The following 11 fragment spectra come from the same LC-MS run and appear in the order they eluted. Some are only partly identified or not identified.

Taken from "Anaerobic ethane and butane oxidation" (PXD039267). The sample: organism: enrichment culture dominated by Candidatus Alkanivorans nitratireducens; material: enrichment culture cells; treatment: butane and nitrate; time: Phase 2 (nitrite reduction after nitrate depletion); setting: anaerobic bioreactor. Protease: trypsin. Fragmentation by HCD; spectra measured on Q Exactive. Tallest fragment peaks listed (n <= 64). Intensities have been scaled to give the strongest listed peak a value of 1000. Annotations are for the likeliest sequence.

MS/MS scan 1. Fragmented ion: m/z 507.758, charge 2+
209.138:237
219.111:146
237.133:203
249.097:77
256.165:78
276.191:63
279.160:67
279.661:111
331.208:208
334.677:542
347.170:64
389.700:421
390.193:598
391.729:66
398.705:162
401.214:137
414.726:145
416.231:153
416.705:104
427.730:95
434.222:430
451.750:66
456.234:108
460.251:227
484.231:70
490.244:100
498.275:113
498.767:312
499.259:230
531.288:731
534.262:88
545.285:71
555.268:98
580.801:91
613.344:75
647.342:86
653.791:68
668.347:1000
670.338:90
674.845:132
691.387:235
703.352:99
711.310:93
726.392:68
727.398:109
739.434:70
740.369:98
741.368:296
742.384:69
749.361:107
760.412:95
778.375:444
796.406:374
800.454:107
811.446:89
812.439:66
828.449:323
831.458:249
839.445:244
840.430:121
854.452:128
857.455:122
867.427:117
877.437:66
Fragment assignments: y4 at 555.268, y5 +L at 668.347, y5^2+ at 334.677, y6 +Q at 796.406, y6^2+ at 398.705, b2 +AF at 219.111, b3 +Q at 347.170, b4 +L at 460.251, b6 +QD at 703.352, y6-H2O^2+ at 389.700, y6-NH3^2+ at 390.193
Candidate peptides:
1) AFQLQDHR (confidence 0.80)

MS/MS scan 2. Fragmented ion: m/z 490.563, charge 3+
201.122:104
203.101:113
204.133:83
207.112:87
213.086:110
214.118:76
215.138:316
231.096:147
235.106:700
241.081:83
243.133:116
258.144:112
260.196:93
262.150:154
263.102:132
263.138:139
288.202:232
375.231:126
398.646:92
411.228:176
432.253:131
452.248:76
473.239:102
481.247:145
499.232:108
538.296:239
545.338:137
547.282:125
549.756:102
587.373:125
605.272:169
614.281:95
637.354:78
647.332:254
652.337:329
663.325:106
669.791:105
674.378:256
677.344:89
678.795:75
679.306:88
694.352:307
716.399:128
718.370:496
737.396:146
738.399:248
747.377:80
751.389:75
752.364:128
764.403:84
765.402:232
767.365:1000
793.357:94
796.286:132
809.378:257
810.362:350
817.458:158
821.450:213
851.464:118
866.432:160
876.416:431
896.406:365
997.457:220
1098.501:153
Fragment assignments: y3 +REK at 432.253, y4 +D at 547.282, y5 +F at 694.352, y6 +D at 809.378, y7 +S at 896.406, y8 +T at 997.457, y8^2+ at 499.232, y9 +T at 1098.501, y9^2+ at 549.756, y10^2+ +E at 614.281, y11^2+ +E at 678.795, b2 +IE at 243.133, y2-H2O at 258.144, y10-H2O^2+ at 605.272, y11-H2O^2+ at 669.791, a2 at 215.138
Candidate peptides:
1) IEETTSDFDREK (confidence 0.99)

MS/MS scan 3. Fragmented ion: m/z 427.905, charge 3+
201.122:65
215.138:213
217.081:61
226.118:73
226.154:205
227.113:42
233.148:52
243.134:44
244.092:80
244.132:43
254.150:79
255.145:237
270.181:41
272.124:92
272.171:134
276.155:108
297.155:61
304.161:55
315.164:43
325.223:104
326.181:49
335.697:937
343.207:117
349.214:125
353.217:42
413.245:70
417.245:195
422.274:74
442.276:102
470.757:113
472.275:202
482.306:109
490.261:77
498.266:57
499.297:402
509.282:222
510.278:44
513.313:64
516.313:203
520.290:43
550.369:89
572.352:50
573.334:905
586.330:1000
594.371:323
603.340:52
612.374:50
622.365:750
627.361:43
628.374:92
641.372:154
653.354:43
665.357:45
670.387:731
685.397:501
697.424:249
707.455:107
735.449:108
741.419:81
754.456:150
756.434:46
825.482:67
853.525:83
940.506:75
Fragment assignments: y2 +KE at 276.155, y4 +PV at 472.275, y6 +PK at 697.424, y6^2+ at 349.214, y8 +GA at 825.482, y8^2+ at 413.245, y9 +D at 940.506, y9^2+ at 470.757, y10^2+ +V at 520.290, b2 +EL at 243.134, a2 at 215.138
Candidate peptides:
1) ELVDGAPKPVKE (confidence 0.85)

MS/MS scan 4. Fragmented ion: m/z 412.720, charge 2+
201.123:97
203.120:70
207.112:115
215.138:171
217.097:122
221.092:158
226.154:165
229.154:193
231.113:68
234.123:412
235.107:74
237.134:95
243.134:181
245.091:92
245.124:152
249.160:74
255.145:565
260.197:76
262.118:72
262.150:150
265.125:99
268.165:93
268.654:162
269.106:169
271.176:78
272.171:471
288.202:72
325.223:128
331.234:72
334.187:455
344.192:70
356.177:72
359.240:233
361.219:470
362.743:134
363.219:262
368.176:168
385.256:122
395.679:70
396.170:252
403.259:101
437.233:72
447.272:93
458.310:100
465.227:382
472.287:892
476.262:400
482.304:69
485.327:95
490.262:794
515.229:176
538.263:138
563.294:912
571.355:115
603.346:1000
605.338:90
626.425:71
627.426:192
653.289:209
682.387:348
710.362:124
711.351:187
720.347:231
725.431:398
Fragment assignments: y4 at 515.229, y6 +PV at 711.351, y6^2+ at 356.177, b4 at 447.272, b4-H2O^2+ at 215.138
Candidate peptides:
1) IPVHMVE (confidence 0.40)

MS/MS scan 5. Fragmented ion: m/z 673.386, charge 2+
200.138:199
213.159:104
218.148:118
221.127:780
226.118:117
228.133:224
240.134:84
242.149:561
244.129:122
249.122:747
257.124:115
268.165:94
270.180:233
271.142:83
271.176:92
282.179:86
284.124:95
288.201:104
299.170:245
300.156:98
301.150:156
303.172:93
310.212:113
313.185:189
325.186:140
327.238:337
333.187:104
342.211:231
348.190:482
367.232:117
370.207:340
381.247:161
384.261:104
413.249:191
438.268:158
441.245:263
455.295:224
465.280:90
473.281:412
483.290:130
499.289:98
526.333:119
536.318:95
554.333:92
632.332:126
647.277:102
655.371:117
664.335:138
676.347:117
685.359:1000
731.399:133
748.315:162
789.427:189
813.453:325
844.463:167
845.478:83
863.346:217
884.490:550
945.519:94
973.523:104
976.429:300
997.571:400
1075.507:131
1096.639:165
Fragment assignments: y2 +QR at 303.172, y4 +AV at 473.281, y6 +PD at 685.359, y7 +K at 813.453, y8 +A at 884.490, y9 +L at 997.571, y9^2+ at 499.289, y10 +V at 1096.639, b2 +TF at 249.122, b3 +V at 348.190, a2 at 221.127, internal-PDA at 284.124, internal-AVQ at 299.170
Candidate peptides:
1) TFVLAKPDAVQR with an M+1 precursor (confidence 0.99)

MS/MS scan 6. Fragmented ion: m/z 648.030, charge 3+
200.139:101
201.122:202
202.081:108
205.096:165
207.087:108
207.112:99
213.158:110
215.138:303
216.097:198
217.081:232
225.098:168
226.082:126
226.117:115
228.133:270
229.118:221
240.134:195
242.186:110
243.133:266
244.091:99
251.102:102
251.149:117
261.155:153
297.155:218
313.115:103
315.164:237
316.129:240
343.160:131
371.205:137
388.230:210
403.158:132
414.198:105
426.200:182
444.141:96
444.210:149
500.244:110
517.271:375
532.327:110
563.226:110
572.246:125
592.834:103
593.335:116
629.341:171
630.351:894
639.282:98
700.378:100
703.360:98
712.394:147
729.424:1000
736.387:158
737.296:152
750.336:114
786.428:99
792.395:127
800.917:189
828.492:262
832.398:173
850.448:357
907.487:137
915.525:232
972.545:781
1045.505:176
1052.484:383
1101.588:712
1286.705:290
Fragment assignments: y3 +NVR at 388.230, y4 +E at 517.271, y5 +I at 630.351, y6 +V at 729.424, y7 +V at 828.492, y8 +S at 915.525, y9 +G at 972.545, y10 +E at 1101.588, y12 +GK at 1286.705, y15^2+ +ENA at 800.917, y16^2+ +V at 850.448, b2 +KI at 242.186, b7 at 712.394, y3-NH3 at 371.205, y4-NH3 at 500.244, y15-NH3^2+ at 792.395, internal-VE-CO at 201.122, internal-IV at 213.158, internal-IE-CO at 215.138, internal-EN-CO at 216.097, internal-EN-H2O at 226.082, internal-VE at 229.118, internal-IE at 243.133, internal-EN at 244.091, internal-GKE-H2O at 297.155, internal-GKE at 315.164, internal-VEN at 343.160, internal-VENA at 414.198
Candidate peptides:
1) KIVENAGKEGSVVIENVR with an M+1 precursor (confidence 0.99)

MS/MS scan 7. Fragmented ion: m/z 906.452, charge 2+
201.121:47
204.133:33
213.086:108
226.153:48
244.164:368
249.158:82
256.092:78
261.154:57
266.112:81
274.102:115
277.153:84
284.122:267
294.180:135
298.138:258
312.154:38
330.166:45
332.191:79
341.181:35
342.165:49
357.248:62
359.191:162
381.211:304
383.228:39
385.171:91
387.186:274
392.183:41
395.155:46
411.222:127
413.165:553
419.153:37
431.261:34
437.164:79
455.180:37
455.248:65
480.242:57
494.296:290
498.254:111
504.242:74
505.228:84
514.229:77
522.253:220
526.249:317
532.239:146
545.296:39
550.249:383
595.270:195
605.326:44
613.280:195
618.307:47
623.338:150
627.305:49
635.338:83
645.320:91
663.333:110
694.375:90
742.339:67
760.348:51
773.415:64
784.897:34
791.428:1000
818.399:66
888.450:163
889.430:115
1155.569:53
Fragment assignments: y2 +GK at 204.133, y3 +G at 261.154, y4 +A at 332.191, y5 +V at 431.261, y6 +N at 545.296, y9 +ASD at 818.399, y12 +SHI at 1155.569, y17^2+ at 784.897
Candidate peptides:
1) GANGGTVVSHIASDNVAGGK with an M+1 precursor (confidence 0.40)
2) GAN[Deamidated]GGTVVSHIASDNVAGGK (confidence 0.25)
The 1 Da shift has two readings: isotope or deamidation.

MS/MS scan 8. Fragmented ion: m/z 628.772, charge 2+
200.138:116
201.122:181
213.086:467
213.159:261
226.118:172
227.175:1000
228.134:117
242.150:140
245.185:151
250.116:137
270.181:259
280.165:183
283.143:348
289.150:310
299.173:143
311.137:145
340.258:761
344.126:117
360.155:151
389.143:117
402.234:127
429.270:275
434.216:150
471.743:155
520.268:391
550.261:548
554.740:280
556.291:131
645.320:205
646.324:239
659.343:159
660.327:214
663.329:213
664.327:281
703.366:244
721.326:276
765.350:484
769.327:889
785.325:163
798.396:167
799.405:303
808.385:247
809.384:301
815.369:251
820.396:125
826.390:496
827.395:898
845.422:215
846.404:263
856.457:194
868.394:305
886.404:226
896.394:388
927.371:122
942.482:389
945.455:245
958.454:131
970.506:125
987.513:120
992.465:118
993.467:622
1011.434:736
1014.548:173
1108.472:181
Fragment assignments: y4 at 550.261, y6 +SQ at 765.350, y7 +M at 896.394, y9 +PD at 1108.472, y9^2+ at 554.740, b3 +FPD at 360.155, b7-H2O at 785.325
Candidate peptides:
1) FPDMSQPYDR with an M+1 precursor (confidence 0.99)

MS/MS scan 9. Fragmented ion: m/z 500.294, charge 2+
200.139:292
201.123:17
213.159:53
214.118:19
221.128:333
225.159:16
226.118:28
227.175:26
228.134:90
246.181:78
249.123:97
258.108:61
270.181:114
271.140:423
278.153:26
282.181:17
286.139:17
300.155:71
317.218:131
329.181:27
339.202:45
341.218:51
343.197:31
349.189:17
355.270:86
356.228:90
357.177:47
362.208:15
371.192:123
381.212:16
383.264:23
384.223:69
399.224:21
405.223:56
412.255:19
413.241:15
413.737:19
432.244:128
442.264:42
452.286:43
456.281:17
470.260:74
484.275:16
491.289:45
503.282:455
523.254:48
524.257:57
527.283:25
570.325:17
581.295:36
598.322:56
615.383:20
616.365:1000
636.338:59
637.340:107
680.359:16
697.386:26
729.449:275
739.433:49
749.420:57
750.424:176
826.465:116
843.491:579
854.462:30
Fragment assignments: y2 +VK at 246.181, y3 +A at 317.218, y4 +D at 432.244, y5 +A at 503.282, y6 +L at 616.365, y7 +L at 729.449, y8 +N at 843.491, b3 +GVN at 271.140, b4 +L at 384.223, y8-NH3 at 826.465, y8-H2O^2+ at 413.241, y8-NH3^2+ at 413.737, a4 at 356.228, prec-H2O^2+ at 491.289, internal-NL-CO at 200.139, internal-VN at 214.118, internal-LL at 227.175, internal-NL at 228.134, internal-ADA at 258.108, internal-DAV at 286.139, internal-LAD at 300.155, internal-NLL at 341.218, internal-ADAV at 357.177, internal-LADA at 371.192, internal-NLLA at 412.255
Candidate peptides:
1) GVNLLADAVK (confidence 0.99)

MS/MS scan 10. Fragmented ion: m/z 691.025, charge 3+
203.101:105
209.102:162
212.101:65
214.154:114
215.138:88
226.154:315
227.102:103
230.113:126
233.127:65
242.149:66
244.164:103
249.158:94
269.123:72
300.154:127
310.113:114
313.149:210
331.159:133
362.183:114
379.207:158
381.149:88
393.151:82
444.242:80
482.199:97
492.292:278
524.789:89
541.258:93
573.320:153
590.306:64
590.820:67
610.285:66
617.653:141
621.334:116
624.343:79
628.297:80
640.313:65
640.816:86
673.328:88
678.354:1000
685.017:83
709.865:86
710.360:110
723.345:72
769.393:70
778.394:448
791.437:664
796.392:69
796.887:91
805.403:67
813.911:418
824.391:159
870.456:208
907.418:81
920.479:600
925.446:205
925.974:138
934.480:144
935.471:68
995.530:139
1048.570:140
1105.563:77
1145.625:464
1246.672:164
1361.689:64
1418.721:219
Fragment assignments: y3 +FGR at 379.207, y4 +I at 492.292, y5 +E at 621.334, y6 +G at 678.354, y7 +I at 791.437, y8 +E at 920.479, y9 +K at 1048.570, y9^2+ at 524.789, y10 +P at 1145.625, y10^2+ at 573.320, y11 +T at 1246.672, y12 +D at 1361.689, y13 +G at 1418.721, y13^2+ at 709.865, y14^2+ +H at 778.394, y15^2+ +A at 813.911, y16^2+ +I at 870.456, y17^2+ +Q at 934.480, b2 +TT at 203.101, b3 +Q at 331.159, b4 +I at 444.242, b8 at 824.391, b12^2+ at 640.313, y3-NH3 at 362.183, y14-H2O^2+ at 769.393, y15-NH3^2+ at 805.403, y17-NH3^2+ at 925.974, b3-H2O at 313.149, b9-H2O at 907.418, a8 at 796.392, prec-NH3^3+ at 685.017, internal-AH at 209.102, internal-TQ-H2O at 212.101, internal-QI-CO at 214.154, internal-PK at 226.154, internal-TQ at 230.113, internal-QI at 242.149, internal-EIG at 300.154, internal-HGD at 310.113, internal-AHGD at 381.149, b12^2+ iso1 at 640.816, y13^2+ iso1 at 710.360
Candidate peptides:
1) TTQIAHGDTPKEIGEIFGR with an M+1 precursor (confidence 0.99)

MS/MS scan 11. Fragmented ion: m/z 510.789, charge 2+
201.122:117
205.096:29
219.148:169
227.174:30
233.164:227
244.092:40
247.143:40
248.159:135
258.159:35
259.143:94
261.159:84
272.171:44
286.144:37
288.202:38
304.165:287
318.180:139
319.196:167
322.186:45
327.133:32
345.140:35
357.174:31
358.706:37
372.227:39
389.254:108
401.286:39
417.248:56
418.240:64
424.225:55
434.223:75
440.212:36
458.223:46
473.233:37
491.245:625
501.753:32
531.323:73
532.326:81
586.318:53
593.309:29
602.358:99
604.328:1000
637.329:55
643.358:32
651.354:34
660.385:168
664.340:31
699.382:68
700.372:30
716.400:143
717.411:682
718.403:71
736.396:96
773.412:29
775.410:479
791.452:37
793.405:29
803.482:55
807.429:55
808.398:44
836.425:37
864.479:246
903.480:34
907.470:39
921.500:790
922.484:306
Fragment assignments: y2 +TK at 248.159, y3 +A at 319.196, y4 +D at 434.223, y5 +G at 491.245, y6 +L at 604.328, y7 +L at 717.411, y8 +F at 864.479, y9 +G at 921.500, b3 +VGF at 304.165, b4 +L at 417.248, b8 at 773.412, y5-H2O at 473.233, y6-H2O at 586.318, a4 at 389.254, internal-GF at 205.096, internal-LL at 227.174, internal-FL-CO at 233.164, internal-GDA at 244.092, internal-FL at 261.159, internal-GFL at 318.180, internal-GDAT at 345.140, internal-LGDA at 357.174
Candidate peptides:
1) VGFLLGDATK (confidence 0.99)